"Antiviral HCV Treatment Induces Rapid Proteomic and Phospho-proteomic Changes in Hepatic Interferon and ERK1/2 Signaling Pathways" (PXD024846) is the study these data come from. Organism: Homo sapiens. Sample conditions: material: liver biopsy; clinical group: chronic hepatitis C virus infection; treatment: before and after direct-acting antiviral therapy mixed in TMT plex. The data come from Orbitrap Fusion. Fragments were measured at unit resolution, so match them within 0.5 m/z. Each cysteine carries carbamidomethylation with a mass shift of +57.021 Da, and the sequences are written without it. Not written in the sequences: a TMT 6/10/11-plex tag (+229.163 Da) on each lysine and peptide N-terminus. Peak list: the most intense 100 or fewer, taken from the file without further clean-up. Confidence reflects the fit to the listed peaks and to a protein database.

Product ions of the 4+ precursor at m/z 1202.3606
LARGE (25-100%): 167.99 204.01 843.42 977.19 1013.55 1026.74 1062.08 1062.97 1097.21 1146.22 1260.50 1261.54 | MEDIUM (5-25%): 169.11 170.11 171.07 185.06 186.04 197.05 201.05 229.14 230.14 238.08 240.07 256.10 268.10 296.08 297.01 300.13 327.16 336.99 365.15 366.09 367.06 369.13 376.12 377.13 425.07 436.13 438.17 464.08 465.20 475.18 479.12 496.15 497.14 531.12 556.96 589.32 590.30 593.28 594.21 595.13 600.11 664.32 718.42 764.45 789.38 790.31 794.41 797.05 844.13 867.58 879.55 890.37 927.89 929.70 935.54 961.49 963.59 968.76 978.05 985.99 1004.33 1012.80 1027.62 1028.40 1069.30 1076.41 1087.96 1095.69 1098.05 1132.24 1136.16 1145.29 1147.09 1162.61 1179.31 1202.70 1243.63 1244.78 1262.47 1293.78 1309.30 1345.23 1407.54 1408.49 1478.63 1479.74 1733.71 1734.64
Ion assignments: 1062.08 = b16^2 | 1260.50 = y10 | 1146.22 = b18^2 | 843.42 = b11^2 | 1261.54 = y10 13C | 1026.74 = b15^2 | 1097.21 = b18-H3PO4^2 | 977.19 = b14^2 or b15-H3PO4^2 | 1244.78 = b21-H3PO4^2 | 376.12 = y1 | 927.89 = b14-H3PO4^2 or b13^2 | 1407.54 = y11 | 1733.71 = y15 | 1012.80 = b16-H3PO4^2 | 1408.49 = y11 13C | 794.41 = b11-H3PO4^2 | 589.32 = y3 | 718.42 = y4 | 961.49 = y7 | 1479.74 = y12 13C | 1478.63 = y12 | 789.38 = y5 | 475.18 = y2 | 1309.30 = b22-H3PO4^2 | 531.12 = b3 | 1076.41 = y8 | 890.37 = y6 | 600.11 = b4-H3PO4 | 238.08 = y2^2 | 377.13 = y1 13C | 790.31 = y5 13C
Top hit: GEDS(ph)AEETEAKPAVVAPAPVVEAVSTPSAAFPSDATAENVK
Est. probability: 0.98
Other candidates: -
Modifications: phosphorylation on S4; Theoretical neutral mass: 4805.4145 Da; Bonds covered: 17 of 40; Neutral mass: 4805.413 Da